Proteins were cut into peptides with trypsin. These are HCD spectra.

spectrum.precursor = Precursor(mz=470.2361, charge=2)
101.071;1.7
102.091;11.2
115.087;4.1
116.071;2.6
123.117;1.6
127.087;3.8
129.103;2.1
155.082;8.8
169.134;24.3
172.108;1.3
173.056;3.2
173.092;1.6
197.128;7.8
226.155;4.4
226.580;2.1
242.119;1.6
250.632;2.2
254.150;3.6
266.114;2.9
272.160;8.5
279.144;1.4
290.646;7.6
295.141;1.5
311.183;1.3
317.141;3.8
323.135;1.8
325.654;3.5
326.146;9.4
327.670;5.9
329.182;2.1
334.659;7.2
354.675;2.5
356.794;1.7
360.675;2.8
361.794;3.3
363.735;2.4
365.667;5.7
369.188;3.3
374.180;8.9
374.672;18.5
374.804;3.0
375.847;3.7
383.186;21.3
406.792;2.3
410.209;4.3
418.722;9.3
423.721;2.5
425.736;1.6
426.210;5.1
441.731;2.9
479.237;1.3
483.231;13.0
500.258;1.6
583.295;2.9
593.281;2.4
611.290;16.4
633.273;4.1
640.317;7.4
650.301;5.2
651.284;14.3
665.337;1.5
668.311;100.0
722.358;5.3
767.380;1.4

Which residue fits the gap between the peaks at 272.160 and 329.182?
The gap equals 57.022 and corresponds to glycine (G), which has a residue mass of 57.021.

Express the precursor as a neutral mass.
Neutral mass = 2 × (m/z − 1.00728) = 938.458 Da.

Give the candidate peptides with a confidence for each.
GPRGDQGPVG 0.99

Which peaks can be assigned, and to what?
272.160 = y3+ +PVG; 329.182 = y4+ +G; 155.082 = b2+ +GP; 311.183 = b3+ +R; 483.231 = b5+ +GD; 242.119 = b5++; 611.290 = b6+ +Q; 668.311 = b7+ +G; 334.659 = b7++; 383.186 = b8++ +P; 254.150 = y3-H2O+; 767.380 = y8-H2O+; 593.281 = b6-H2O+; 650.301 = b7-H2O+; 651.284 = b7-NH3+; 325.654 = b7-H2O++; 326.146 = b7-NH3++; 374.180 = b8-H2O++; 374.672 = b8-NH3++; 127.087 = a2+; 583.295 = a6+; 640.317 = a7+; 169.134 = internal PV-CO; 173.056 = internal GD; 197.128 = internal PV; 426.210 = internal PRGD; 101.071 = Q immonium

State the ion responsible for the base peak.
m/z 668.311, ion b7+, the first 7 residues (GPRGDQG), charge 1+.

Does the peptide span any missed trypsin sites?
Uncut after R3; total 1.